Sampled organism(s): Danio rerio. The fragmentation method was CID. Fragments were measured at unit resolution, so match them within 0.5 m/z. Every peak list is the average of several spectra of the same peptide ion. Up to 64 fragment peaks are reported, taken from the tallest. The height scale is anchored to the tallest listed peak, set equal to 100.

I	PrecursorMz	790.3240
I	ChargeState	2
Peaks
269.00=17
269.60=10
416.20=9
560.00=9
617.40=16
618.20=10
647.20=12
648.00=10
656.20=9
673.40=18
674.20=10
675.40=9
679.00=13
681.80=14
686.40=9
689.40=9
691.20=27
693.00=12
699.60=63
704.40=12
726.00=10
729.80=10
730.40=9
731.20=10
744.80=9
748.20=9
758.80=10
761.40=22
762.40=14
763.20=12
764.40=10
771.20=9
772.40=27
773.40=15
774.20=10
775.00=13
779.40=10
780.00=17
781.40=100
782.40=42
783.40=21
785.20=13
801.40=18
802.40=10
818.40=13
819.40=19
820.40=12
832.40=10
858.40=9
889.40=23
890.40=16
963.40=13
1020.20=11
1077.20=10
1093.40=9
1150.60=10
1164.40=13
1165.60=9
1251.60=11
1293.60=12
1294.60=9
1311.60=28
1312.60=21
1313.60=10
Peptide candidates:
#1 SGGGGGGGGFGAGSGGSFSY (confidence 0.99)
Mods: none
Calculated monoisotopic mass: 1578.6335 Da
Matched intensity: 47%
Backbone bonds with an ion: 9 of 19
Residues whose order the peaks leave open: S1-G7, G9-F10, G15-S17, S19-Y20
Assigned peaks: {"269.00": "y_2", "416.20": "y_3", "617.40": "y_6", "704.40": "y_7", "761.40": "y_8", "832.40": "y_9", "889.40": "y_10", "1093.40": "y_12", "1150.60": "y_13", "691.20": "b_10", "748.20": "b_11", "819.40": "b_12", "963.40": "b_14", "1164.40": "b_17", "1311.60": "b_18", "686.40": "y_7-H2O", "730.40": "b_11-H2O", "801.40": "b_12-H2O", "858.40": "b_13-H2O", "1293.60": "b_18-H2O", "781.40": "prec-H2O++", "802.40": "b_12-H2O iso1", "820.40": "b_12 iso1", "890.40": "y_10 iso1", "1165.60": "b_17 iso1", "1294.60": "b_18-H2O iso1", "1312.60": "b_18 iso1"}